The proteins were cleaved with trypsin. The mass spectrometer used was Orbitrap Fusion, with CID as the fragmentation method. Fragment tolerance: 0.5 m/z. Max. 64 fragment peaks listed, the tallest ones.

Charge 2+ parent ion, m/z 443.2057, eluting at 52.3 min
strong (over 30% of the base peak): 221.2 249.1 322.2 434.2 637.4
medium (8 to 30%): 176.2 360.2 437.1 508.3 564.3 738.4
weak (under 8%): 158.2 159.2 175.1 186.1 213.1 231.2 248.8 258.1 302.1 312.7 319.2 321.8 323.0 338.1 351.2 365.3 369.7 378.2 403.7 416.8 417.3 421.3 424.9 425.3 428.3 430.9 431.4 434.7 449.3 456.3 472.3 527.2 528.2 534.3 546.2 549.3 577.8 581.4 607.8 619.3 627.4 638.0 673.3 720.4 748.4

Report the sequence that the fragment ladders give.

The precursor has m/z 443.2057 and charge 2+, which gives a neutral mass of 884.397 Da.

y fragments, read from the C-terminus, starting with one water and one proton (19.018):
y2 322.2: +303.2 = a gap that fits F + R, or M(+15.99) + R (order open)
y3 437.1: +114.9 = D
y4 508.3: +71.2 = A
y5 637.4: +129.1 = E
y6 738.4: +101.0 = T
Interval from the last y ion to the full peptide (MH+): 147.0 = F

b-ion series, N-terminus onward, starting at 1.007 (a proton):
b2 249.1: +248.1 = a gap that fits F + T, or M(+15.99) + T (order open)
b3 378.2: +129.1 = E
b 564.3: +186.1 = a gap that fits W, or A + D, or E + G, or S + V (order open)
From the last b ion to the whole peptide (MH+, less water): 303.1 = a gap that fits F + R, or M(+15.99) + R (order open)

These steps get as far as FTEAD[303.2 Da], leaving the gaps open.

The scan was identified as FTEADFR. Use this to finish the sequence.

303.2 Da is FR, whose residues add up to 303.170.
Peptide mass: 884.403 Da (calculated).

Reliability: secure, 99%
Peak identities:
637.4	y5
434.2	prec-H2O++
249.1	b2
221.2	a2
322.2	y2
508.3	y4
564.3	b5
437.1	y3
360.2	b3-H2O
738.4	y6
231.2	b2-H2O
546.2	b5-H2O
378.2	b3
369.7	y6++
158.2	y1-NH3